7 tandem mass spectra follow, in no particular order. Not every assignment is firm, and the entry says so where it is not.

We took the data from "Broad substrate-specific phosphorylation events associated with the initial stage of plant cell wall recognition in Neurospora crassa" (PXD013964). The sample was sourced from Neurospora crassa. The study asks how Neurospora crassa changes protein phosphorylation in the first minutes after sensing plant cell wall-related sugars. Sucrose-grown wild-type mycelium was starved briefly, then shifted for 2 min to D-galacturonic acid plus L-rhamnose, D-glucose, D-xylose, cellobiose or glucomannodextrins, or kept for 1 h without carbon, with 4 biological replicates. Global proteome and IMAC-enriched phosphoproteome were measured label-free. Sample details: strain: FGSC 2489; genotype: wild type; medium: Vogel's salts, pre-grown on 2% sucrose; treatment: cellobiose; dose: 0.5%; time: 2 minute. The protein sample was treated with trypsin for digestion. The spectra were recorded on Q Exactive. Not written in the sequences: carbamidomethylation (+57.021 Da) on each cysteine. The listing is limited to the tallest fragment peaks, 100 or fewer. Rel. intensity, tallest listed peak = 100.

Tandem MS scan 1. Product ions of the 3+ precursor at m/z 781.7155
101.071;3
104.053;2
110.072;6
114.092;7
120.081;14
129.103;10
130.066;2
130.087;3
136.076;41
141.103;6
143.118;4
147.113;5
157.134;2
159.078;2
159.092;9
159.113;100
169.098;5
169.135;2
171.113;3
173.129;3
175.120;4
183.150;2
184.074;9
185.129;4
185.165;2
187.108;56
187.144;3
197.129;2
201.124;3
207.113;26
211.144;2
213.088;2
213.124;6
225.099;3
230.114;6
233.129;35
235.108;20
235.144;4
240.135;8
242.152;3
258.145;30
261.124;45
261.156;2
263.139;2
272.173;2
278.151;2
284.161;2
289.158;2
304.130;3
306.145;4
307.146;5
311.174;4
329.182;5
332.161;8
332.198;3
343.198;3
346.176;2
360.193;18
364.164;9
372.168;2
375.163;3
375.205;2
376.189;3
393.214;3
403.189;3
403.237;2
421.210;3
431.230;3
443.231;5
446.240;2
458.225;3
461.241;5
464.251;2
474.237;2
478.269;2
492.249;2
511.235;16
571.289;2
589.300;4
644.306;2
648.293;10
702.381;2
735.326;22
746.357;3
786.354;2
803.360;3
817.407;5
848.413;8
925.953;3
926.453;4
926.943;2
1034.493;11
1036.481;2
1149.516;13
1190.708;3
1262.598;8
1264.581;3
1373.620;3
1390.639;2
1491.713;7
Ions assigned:
y1+ +K 147.113
y2+ +C 307.146
y3+ +G 364.164
y4+ +F 511.235
y5+ +H 648.293
y6+ +S 735.326
y7+ +I 848.413
y8+ +W 1034.493
y9+ +D 1149.516
y10+ +L 1262.598
y12+ +TQ 1491.713
y12++ 746.357
y15++ +PYV 925.953
b2+ +SV 187.108
b3+ +A 258.145
b4+ +Y 421.210
b5+ +A 492.249
b6+ +P 589.300
y1-H2O+ 129.103
y1-NH3+ 130.087
y11-NH3+ 1373.620
b2-H2O+ 169.098
b3-H2O+ 240.135
b5-H2O+ 474.237
b6-H2O+ 571.289
a2+ 159.113
a4+ 393.214
a5+ 464.251
VA-CO internal 143.118
VA internal 171.113
VT-CO internal 173.129
VT internal 201.124
AY-CO internal 207.113
SH internal 225.099
TQ internal 230.114
PY-CO internal 233.129
AY internal 235.108
YV-CO internal 235.144
QL internal 242.152
PY internal 261.124
YV internal 263.139
AYA internal 306.145
VTQ-H2O internal 311.174
VTQ internal 329.182
YAP internal 332.161
TQL internal 343.198
PYV internal 360.193
SHF internal 372.168
APYV internal 431.230
TQLD internal 458.225
PYVT internal 461.241
PYVTQL internal 702.381
immonium Q 101.071
immonium H 110.072
immonium F 120.081
immonium Y 136.076
immonium W 159.092
y15++ 13C 926.453
Top hit: SVAYAPYVTQLDWISHFGCK via the M+1 peak
Confidence: 0.99
Next best: none
Molecular formula: C109H156N26O30S | Bonds covered: 16 of 19 | Order not fixed by the main ion series: S1-V2, Y7-V8, T9-Q10

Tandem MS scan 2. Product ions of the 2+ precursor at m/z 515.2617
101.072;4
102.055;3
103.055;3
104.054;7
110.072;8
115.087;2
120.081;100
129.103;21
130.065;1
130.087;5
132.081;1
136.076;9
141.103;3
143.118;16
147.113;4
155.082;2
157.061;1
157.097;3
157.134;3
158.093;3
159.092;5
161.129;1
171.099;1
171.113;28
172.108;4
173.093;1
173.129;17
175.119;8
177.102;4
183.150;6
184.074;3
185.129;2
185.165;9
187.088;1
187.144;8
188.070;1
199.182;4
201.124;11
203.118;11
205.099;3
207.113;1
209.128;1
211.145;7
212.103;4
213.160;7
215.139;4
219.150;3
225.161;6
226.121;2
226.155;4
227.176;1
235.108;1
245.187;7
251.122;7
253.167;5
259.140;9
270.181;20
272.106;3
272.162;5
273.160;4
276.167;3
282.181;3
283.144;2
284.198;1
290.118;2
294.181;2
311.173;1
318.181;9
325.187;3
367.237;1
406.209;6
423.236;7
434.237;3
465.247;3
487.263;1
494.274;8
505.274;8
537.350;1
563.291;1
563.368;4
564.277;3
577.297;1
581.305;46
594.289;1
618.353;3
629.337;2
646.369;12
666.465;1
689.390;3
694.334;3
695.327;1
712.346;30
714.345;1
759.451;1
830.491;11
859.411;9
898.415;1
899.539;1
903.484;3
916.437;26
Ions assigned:
y2+ +SR(+14.02) 276.167
y3+ +F 423.236
y4+ +A 494.274
y5+ +S 581.305
y6+ +M 712.346
y7+ +F 859.411
y8+ +G 916.437
b2+ +LG 171.113
b3+ +F 318.181
y1-NH3+ 172.108
y2-NH3+ 259.140
y3-NH3+ 406.209
y5-H2O+ 563.291
y5-NH3+ 564.277
y6-H2O+ 694.334
a2+ 143.118
GF-CO internal 177.102
GF internal 205.099
FS-CO internal 207.113
FS internal 235.108
MSA-H2O internal 272.106
MSA internal 290.118
immonium M 104.054
immonium F 120.081
Top hit: LGFMSAFSR(+14.02)
Confidence: 0.55
Next best: something unlisted, probability 0.45

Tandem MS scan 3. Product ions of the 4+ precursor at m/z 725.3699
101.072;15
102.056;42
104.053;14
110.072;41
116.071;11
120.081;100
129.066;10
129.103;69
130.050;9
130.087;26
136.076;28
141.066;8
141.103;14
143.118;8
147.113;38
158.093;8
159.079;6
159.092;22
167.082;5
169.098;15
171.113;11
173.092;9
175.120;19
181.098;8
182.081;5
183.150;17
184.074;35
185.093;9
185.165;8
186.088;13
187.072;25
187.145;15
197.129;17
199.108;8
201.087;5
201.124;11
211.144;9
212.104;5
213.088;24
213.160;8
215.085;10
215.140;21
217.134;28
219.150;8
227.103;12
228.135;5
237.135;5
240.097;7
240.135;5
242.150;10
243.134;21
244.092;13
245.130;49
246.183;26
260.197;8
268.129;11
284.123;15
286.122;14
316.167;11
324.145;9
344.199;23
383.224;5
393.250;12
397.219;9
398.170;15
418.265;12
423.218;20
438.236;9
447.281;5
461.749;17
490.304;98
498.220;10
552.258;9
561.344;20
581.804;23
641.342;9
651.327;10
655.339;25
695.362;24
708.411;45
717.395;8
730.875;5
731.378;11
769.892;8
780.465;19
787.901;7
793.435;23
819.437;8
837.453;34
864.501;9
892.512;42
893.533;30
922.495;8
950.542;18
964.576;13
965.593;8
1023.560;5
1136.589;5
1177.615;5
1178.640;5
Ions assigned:
y1+ +K 147.113
y2+ +V 246.183
y3+ +F 393.250
y3++ 197.129
y4+ +P 490.304
y5+ +A 561.344
y6+ +F 708.411
y7+ +E 837.453
y8+ +L 950.542
y10+ +GE 1136.589
b6+ 793.435
b6++ 397.219
b7+ +V 892.512
b12++ 695.362
b13++ +A 730.875
b14++ +N 787.901
y1-H2O+ 129.103
y1-NH3+ 130.087
y7-H2O+ 819.437
b7-NH3++ 438.236
ADG internal 244.092
PDA internal 284.123
FAP internal 316.167
PFV internal 344.199
PDAN internal 398.170
VWH internal 423.218
PSTPD internal 498.220
EVWH internal 552.258
immonium E 102.056
immonium H 110.072
immonium F 120.081
immonium W 159.092
b13++ 13C 731.378
Top hit: KIEVWHVPSTPDANADGELEFAPFVK via the M+2 peak
Confidence: 0.98
Next best: none
Molecular formula: C134H198N32O40 | Bonds covered: 14 of 25 | Order not fixed by the main ion series: K1-H6, P8-D12, A15-D16, G17-E18

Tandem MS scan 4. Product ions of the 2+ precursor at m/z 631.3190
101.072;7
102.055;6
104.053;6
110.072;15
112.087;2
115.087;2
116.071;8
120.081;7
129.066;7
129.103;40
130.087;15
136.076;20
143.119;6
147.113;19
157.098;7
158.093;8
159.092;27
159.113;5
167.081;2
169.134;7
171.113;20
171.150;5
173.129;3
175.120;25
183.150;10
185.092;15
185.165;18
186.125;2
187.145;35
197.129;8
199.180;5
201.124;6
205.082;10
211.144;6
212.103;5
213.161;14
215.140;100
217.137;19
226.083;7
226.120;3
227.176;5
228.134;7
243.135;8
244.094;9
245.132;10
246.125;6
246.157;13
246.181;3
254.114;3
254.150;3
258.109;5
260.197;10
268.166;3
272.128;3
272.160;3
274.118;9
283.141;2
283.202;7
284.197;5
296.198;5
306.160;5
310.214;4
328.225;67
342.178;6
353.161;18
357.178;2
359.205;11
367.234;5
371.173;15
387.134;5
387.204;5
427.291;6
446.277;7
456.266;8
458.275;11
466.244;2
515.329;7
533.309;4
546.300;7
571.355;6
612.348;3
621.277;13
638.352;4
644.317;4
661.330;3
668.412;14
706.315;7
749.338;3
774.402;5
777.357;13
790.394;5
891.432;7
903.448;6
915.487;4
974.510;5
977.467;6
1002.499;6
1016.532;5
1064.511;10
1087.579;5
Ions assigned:
y1+ +R 175.120
y2+ +M 306.160
y6+ 706.315
y7+ +A 777.357
y9+ +SL 977.467
y10+ +S 1064.511
b2+ +VP 197.129
y1-NH3+ 158.093
a2+ 169.134
immonium E 102.055
immonium M 104.053
immonium R-NH3 112.087
Top hit: VPSSLAAAEEMR via the M+1 peak
Confidence: 0.65
Next best: something unlisted, probability 0.35

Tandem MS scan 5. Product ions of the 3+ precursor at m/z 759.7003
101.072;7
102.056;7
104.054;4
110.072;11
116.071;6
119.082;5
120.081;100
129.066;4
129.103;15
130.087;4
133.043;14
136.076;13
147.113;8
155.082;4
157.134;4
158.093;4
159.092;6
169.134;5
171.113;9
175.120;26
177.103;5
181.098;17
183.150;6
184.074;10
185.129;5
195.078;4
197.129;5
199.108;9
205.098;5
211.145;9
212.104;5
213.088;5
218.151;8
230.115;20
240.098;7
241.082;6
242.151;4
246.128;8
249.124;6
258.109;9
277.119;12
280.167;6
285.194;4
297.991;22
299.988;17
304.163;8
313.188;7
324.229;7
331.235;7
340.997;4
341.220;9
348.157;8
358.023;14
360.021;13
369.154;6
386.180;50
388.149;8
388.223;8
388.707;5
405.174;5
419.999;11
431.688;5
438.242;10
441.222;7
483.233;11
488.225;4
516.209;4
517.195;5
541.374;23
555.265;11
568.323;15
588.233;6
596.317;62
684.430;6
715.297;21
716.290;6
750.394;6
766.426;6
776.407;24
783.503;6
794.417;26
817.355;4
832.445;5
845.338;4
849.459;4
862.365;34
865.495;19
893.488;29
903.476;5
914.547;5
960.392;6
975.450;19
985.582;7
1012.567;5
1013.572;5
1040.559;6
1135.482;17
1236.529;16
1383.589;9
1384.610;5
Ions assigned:
y1+ +R 175.120
y2+ +E 304.163
y3+ +H 441.222
y4+ +N 555.265
y5+ +C 715.297
y6+ +F 862.365
y6++ 431.688
y7+ +L 975.450
y7++ 488.225
y8+ +C 1135.482
y9+ +T 1236.529
y10+ +F 1383.589
b3+ +RND 386.180
b4+ +P 483.233
b5+ +L 596.317
b7+ +PT 794.417
b8+ +V 893.488
b9+ +F 1040.559
y1-NH3+ 158.093
y6-NH3+ 845.338
b3-NH3+ 369.154
b7-H2O+ 776.407
b7-H2O++ 388.707
b8-H2O++ 438.242
a5+ 568.323
a7+ 766.426
a8+ 865.495
a9+ 1012.567
PT-CO internal 171.113
PT-H2O internal 181.098
PL-CO internal 183.150
PT internal 199.108
PL internal 211.145
DP internal 213.088
FT internal 249.124
immonium E 102.056
immonium H 110.072
immonium F 120.081
immonium C(cam) 133.043
a9+ 13C 1013.572
Top hit: RNDPLPTVFTCLFCNHER via the M+1 peak
Confidence: 0.99
Next best: none
Molecular formula: C98H150N30O29S2 | Bonds covered: 14 of 17 | Order not fixed by the main ion series: R1-D3, P6-T7

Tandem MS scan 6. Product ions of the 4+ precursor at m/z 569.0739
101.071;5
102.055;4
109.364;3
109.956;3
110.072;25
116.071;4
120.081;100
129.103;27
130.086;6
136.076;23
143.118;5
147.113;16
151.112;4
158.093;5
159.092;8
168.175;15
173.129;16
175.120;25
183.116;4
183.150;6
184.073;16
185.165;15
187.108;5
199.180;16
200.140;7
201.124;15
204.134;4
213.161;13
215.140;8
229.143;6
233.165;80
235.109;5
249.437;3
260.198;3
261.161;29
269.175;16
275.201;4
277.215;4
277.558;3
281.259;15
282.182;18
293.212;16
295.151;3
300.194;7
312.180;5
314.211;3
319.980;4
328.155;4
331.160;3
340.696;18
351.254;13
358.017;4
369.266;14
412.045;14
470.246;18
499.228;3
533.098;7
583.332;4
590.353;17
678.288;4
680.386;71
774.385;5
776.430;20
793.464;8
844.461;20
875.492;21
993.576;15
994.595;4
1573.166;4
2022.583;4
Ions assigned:
y1+ +R 175.120
y2+ +H 312.180
y4+ +SA 470.246
y5+ +L 583.332
y6+ +P 680.386
y6++ 340.696
y7+ +L 793.464
y9+ +SL 993.576
y1-NH3+ 158.093
y2-NH3+ 295.151
y7-NH3+ 776.430
a2+ 235.109
IVS-H2O internal 282.182
IVS internal 300.194
immonium H 110.072
immonium F 120.081
Top hit: DFKDLFSTLIVSLLPLSAHR via the M+1 peak
Confidence: 0.90
Next best: none
Molecular formula: C106H170N26O29 | Bonds covered: 7 of 19 | Order not fixed by the main ion series: D1-V11, S12-L13, S17-A18

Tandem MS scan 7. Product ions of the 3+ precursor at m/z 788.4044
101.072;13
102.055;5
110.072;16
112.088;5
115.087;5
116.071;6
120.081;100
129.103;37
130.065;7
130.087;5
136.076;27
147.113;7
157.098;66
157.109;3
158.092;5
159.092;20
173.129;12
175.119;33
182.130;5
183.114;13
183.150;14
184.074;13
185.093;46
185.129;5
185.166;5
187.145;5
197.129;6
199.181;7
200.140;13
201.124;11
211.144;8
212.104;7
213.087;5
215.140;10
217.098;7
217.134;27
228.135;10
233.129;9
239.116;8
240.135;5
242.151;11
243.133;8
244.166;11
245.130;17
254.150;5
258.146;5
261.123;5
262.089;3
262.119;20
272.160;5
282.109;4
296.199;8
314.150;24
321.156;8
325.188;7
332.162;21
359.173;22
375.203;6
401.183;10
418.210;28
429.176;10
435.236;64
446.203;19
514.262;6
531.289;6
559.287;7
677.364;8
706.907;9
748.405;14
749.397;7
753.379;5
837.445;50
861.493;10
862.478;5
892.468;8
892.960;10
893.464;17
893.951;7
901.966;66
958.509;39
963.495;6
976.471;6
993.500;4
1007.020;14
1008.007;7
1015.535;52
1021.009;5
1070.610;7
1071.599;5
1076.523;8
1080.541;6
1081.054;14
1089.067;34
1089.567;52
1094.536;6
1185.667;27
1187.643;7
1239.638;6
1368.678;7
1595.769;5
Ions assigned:
y1+ +R 175.119
y3+ +PY 435.236
y5+ +LE 677.364
y6+ +A 748.405
y7+ +L 861.493
y10+ +PNI 1185.667
y12++ +AR 706.907
y14++ +TC 837.445
y15++ +E 901.966
y16++ +L 958.509
y17++ +N 1015.535
y18++ +F 1089.067
b2+ +SP 185.093
b3+ +F 332.162
b4+ +N 446.203
b5+ +L 559.287
y1-H2O+ 157.109
y1-NH3+ 158.092
y2-NH3+ 321.156
y3-NH3+ 418.210
y9-H2O+ 1070.610
y15-H2O++ 892.960
y17-NH3++ 1007.020
b3-H2O+ 314.150
b4-NH3+ 429.176
a2+ 157.098
LA internal 185.129
NL-CO internal 200.140
PN internal 212.104
LE-CO internal 215.140
PF-CO internal 217.134
NL internal 228.135
PY-CO internal 233.129
LE internal 243.133
PF internal 245.130
PY internal 261.123
TC internal 262.089
FN internal 262.119
PNI internal 325.188
PFN internal 359.173
FNL internal 375.203
immonium E 102.055
immonium R-NH3 112.088
immonium F 120.081
immonium Y 136.076
y15-H2O++ 13C 893.464
y18++ 13C 1089.567
Top hit: SPFNLETCARPNILALEPYR via the M+2 peak
Confidence: 0.99
Next best: none
Molecular formula: C105H165N29O31S | Bonds covered: 12 of 19 | Order not fixed by the main ion series: S1-P2, T7-C8, A9-R10, P11-I13, L16-E17, P18-Y19